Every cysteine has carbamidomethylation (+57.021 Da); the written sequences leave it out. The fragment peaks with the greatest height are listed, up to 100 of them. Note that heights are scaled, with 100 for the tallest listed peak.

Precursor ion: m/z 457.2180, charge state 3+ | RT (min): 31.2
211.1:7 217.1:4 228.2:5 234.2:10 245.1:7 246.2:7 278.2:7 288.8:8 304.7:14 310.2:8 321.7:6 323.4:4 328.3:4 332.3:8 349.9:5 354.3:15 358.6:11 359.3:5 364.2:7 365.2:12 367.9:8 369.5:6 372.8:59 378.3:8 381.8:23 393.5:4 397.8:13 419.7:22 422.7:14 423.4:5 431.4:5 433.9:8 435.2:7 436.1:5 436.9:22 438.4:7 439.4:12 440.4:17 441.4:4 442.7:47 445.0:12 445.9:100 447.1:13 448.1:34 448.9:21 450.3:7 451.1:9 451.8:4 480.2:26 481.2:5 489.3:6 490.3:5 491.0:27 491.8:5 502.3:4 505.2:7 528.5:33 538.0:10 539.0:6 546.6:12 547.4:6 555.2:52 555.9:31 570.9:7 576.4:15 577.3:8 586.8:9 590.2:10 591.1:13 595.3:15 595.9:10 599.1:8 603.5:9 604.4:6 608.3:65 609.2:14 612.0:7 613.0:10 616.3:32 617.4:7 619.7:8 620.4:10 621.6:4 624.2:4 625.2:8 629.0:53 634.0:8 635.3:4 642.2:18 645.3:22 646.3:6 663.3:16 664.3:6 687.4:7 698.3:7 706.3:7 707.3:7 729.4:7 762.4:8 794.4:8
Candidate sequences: {"KFNDASVQSDMK": "99%"}
Elemental formula: C57H92N16O21S | Theoretical neutral mass: 1368.6344 Da | Share of listed intensity explained: 31% | Precursor neutral mass: 1368.632 Da | Order taken from the database: K1-N3, S9-D10, M11-K12
Labelled peaks: y2 (278.2), y4 (480.2), y5 (608.3), y6²⁺ (354.3), y7 (794.4), y7²⁺ (397.8), y9²⁺ (491.0), b4 (505.2), b5 (576.4), b6 (663.3), b7 (762.4), b7²⁺ (381.8), b8²⁺ (445.9), b7-H2O²⁺ (372.8), y4 isotope (481.2), y5 isotope (609.2), b6 isotope (664.3)

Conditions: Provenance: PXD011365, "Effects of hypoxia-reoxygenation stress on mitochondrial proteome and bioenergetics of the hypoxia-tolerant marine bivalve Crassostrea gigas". The sample under study is from Magallana gigas. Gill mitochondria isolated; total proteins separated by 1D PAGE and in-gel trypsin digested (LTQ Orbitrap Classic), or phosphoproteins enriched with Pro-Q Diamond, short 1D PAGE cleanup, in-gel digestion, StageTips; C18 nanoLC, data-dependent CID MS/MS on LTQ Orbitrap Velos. Sample details: material: gill mitochondria; extract: phosphoprotein-enriched mitochondrial proteins. enzyme=trypsin. The technique used to fragment the peptides was CID. Fragments were measured at unit resolution, so match them within 0.5 m/z.